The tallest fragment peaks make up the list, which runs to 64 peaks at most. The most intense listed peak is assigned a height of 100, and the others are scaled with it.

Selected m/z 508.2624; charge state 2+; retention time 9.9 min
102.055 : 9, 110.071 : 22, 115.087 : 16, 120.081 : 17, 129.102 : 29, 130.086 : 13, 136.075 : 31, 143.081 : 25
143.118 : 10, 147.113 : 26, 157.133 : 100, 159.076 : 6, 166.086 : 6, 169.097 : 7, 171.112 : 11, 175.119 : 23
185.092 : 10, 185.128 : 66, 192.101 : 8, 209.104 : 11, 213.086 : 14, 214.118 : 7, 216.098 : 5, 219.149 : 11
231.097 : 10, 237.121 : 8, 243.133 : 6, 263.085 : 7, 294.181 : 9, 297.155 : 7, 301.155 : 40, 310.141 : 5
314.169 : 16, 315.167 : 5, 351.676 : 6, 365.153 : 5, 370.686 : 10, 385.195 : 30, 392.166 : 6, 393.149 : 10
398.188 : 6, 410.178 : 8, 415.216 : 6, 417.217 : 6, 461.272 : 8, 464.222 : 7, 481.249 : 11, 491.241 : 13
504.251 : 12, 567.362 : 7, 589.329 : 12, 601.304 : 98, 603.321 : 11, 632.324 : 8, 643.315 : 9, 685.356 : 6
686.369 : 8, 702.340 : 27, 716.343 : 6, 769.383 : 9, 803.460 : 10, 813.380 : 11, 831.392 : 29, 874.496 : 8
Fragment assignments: y1 +R = 175.119 | y4 +ANG = 417.217 | y5 +S = 504.251 | y6 +P = 601.304 | y6^2 = 301.155 | y7 +T = 702.340 | y7^2 = 351.676 | y8 +E = 831.392 | b2 +AL = 185.128 | b3 +E = 314.169 | b4 +T = 415.216 | y8-H2O = 813.380 | y9-NH3^2 = 464.222 | a2 = 157.133 | SA internal = 159.076 | PS internal = 185.092 | ET-H2O internal = 213.086 | ET internal = 231.097 | LE internal = 243.133 | immonium E = 102.055
Sequences that fit:
* ALETPSANGR 99%
Formula: C41H70N14O16; Explained intensity: 50%; Bonds covered: 6 of 9; Order not shown by the fragments: A1-L2, A7-G9

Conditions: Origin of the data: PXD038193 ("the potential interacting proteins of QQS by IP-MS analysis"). The analysed material came from Arabidopsis thaliana. The study looks for proteins that interact with QQS in Arabidopsis anthers at flower stages 12-15. Anthers from plants overexpressing tagged QQS (35S:QQS-Flag or 35S:QQS-GFP) and from wild type were immunoprecipitated with anti-FLAG or anti-GFP and analysed by MS. Wild type serves as the background control for each tag. Experimental condition: material: anthers; time: flower stage 12-15; genotype: QQS overexpression (35S:QQS-Flag); extract: anti-FLAG immunoprecipitation. The sample was digested using trypsin. The instrument in this experiment was LTQ; ions were fragmented by HCD.